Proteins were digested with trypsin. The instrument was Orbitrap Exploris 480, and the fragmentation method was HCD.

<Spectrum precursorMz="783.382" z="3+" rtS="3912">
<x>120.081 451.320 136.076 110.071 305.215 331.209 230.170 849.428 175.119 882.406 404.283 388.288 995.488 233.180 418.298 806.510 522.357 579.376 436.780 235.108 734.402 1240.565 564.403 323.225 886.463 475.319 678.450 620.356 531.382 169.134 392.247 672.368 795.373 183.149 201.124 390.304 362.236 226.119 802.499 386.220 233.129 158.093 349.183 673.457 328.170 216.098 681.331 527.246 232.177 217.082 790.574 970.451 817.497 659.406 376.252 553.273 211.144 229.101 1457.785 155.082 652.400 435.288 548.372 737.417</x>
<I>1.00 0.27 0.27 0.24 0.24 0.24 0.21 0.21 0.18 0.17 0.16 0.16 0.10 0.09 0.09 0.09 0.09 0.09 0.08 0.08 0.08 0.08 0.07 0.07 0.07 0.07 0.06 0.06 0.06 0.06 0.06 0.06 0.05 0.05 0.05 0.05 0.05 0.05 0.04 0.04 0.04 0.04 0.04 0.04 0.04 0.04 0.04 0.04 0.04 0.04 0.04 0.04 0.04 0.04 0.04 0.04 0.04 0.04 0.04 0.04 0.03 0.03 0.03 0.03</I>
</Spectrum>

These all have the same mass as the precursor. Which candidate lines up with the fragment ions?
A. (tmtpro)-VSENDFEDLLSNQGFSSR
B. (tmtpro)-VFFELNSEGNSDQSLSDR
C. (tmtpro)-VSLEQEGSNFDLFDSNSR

A: (tmtpro)-VSENDFEDLLSNQGFSSR.

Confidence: 0.99
What each peak is: F immonium 120.08, y1-NH3 158.09, y1 175.12, intact tag 305.22, y3 349.18, b1 404.28, y5 553.27, b3 620.36, y6 681.33, b4 734.40, y7 795.37, b5 849.43, y8 882.41, y9 995.49, b8 1240.57